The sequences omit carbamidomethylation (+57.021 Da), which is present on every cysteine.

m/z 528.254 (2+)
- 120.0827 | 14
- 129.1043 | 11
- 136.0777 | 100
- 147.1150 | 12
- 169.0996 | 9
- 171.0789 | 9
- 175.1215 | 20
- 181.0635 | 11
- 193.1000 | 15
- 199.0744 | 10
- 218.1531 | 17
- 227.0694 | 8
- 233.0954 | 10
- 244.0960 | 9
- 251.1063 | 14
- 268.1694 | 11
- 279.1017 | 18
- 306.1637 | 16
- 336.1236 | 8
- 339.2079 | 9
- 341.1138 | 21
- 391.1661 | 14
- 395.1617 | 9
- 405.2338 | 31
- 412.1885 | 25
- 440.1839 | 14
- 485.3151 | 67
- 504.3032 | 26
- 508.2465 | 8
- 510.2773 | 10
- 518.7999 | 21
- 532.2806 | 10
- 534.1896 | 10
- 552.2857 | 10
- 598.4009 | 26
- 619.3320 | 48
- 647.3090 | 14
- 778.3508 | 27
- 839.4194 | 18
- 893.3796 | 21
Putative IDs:
1. ESGYDVVMR (0.99)
Mods: none
Theoretical neutral mass: 1054.4753 Da
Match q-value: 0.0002
Matched peaks: y1 175.1215; y2 306.1637; y3 405.2338; y4 504.3032; y5 619.3320; y7 839.4194; b2-H2O 199.0744; b5-H2O 534.1896; GYD internal 336.1236; Imm-Y 136.0777
Likely also present: YDMDDIER/2 at m/z 528.73, with b2 279.1017; y4 532.2806; y5 647.3090; y6 778.3508; y7 893.3796

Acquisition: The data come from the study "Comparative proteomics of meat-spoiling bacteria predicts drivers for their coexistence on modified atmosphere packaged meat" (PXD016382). Protein digestion was performed with trypsin. Fragment spectra were generated by HCD and measured on Q Exactive HF-X.